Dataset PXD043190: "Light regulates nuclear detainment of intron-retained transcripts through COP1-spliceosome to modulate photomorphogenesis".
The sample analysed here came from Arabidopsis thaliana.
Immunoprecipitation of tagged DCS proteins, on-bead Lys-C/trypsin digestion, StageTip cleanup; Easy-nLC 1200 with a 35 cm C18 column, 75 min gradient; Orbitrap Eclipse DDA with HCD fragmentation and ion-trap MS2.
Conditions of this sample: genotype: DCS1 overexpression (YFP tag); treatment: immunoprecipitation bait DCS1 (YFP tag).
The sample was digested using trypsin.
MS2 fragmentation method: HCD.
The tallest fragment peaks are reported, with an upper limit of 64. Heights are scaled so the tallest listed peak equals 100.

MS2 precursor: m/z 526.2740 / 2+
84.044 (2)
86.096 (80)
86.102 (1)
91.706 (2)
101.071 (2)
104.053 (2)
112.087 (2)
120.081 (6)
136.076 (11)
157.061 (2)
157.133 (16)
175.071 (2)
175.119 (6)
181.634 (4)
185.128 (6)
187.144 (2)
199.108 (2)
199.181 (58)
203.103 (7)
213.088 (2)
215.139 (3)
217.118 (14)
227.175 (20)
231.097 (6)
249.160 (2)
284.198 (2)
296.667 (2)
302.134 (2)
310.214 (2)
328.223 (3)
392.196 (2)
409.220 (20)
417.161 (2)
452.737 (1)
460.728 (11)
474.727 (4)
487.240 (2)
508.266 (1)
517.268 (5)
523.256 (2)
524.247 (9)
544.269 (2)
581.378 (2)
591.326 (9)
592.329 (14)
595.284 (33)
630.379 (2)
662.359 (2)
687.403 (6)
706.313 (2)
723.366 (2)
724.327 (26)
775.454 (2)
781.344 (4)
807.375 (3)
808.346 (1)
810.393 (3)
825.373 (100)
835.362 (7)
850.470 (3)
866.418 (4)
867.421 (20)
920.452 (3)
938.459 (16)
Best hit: ILTEADFSR 99%
Modifications: none | Precursor mass error: -1.1 ppm | Matched intensity: 72% | Cleavages seen: 7 of 8 | From protein: Cytochrome P450 98A3 (CYP98A3, O22203)
Annotated peaks:
825.373,y7
86.096,imm. L/I
199.181,a2
595.284,y5
724.327,y6
409.220,y3
227.175,b2
938.459,y8
460.728,y8-H2O(2+)
524.247,y4
203.103,internal TE-CO
231.097,internal TE
120.081,imm. F
175.119,y1
517.268,parent-H2O(2+)
920.452,y8-H2O
215.139,internal LT
328.223,b3
84.044,imm. E-H2O
213.088,internal TE-H2O
187.144,internal LT-CO
112.087,imm. R-NH3
310.214,b3-H2O
706.313,y6-H2O
392.196,y3-NH3
417.161,internal TEAD
302.134,internal TEA
808.346,y7-NH3